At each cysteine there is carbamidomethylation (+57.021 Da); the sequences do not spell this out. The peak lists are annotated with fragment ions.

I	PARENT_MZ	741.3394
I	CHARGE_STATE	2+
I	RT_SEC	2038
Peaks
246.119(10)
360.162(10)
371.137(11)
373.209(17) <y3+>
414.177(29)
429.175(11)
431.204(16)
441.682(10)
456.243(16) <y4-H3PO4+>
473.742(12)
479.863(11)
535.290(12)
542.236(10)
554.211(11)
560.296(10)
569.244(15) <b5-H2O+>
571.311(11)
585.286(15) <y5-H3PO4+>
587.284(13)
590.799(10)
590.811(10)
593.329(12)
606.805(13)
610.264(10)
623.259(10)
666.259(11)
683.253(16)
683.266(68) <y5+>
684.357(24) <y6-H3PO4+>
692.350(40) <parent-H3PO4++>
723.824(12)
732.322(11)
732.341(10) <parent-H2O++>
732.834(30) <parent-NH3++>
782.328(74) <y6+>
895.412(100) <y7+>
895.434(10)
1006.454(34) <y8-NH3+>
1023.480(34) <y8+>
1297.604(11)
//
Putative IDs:
1. ANSWQLVET[Phospho]PEK: high, 99%
Mods: phosphorylation on T9
Theoretical neutral mass: 1480.6599 Da
Explained intensity: 60%
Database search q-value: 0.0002
Organism: Homo sapiens
Observed mass: 1480.664 Da
Residues the ladder does not order: A1-W4, E8-T9, P10-K12

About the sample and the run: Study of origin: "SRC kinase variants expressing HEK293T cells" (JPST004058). Derived from Homo sapiens. Sample details: strain: HEK293T; material: cell lysate; extract: TiO2 phosphopeptide enrichment. Protease used: trypsin.